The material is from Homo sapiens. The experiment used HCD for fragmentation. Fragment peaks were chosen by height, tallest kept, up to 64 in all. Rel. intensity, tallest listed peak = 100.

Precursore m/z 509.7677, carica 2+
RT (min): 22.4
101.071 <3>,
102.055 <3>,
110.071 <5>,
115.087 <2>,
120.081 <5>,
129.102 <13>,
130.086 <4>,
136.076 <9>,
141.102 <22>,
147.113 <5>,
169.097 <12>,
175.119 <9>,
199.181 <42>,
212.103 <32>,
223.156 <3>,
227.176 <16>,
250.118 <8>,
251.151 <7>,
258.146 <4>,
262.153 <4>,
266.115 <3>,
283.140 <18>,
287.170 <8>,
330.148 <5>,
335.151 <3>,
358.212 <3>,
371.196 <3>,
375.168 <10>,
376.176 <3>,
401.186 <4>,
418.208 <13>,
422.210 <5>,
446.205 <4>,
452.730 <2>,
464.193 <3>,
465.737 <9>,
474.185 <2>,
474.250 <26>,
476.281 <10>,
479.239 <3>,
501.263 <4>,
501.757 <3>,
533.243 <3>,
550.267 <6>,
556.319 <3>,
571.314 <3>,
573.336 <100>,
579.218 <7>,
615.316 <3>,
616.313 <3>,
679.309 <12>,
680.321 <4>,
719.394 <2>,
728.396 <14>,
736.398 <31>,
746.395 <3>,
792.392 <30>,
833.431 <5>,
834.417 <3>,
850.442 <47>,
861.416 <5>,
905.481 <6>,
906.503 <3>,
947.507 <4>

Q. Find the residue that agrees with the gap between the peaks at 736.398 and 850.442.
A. That is a gap of 114.044, so it matches asparagine (N) (residue mass 114.043).

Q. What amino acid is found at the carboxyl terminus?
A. Arginine, i.e. R.

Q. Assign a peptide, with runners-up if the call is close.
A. APNYPTISR
P(correct): 99%
Other contenders: none

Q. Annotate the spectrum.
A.
136.076 → imm. Y
141.102 → a2
169.097 → b2
175.119 → y1
212.103 → PN internal
262.153 → y2
266.115 → b3-NH3
283.140 → b3
287.170 → y5++
358.212 → y3-NH3
375.168 → PNY internal
418.208 → a4
446.205 → b4
465.737 → y8-NH3++
474.250 → y8++
476.281 → y4
573.336 → y5
736.398 → y6
850.442 → y7

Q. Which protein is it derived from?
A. Fibulin-5 (FBLN5, Q9UBX5), residues 101 to 109.

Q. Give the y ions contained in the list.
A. y1, y2, y4, y5, y6, y7 and y8.

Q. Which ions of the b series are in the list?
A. b2, b3 and b4.